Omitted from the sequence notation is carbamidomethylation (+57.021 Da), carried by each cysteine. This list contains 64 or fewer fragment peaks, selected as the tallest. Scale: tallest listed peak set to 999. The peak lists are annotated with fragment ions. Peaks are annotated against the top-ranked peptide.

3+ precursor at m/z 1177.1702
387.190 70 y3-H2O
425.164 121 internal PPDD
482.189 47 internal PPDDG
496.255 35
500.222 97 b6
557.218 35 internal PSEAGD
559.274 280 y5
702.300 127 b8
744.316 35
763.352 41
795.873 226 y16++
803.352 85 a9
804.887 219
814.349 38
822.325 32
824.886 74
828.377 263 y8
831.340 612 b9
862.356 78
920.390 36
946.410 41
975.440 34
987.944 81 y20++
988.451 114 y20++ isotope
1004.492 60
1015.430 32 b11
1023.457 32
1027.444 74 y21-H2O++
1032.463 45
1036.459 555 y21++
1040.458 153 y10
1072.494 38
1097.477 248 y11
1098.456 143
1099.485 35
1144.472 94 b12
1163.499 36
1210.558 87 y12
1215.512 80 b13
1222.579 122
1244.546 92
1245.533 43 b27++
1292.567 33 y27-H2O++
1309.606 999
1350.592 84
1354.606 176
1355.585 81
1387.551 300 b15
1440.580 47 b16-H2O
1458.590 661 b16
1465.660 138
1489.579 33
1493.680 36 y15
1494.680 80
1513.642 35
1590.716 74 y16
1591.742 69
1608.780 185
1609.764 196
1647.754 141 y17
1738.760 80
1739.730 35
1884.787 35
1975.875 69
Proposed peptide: RGGGGDMAEPSEAGDAPPDDGPPGELGPDGPDGPEEK
Assignment confidence: 0.90
Molecular formula: C144H217N41O61S
Precursor error: +0.8 ppm
Bond coverage: 17 of 36
Protein's organism: Homo sapiens
Measured neutral mass: 3528.489 Da

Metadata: Sample organism: Homo sapiens. Conditions of this sample: material: peripheral blood mononuclear cell nuclear extract; treatment: none (nuclear proteome); extract: nuclear extract, FASP digest; method: label-free, SAX fractionation; fraction: SAX pH 3. The experiment used HCD for fragmentation.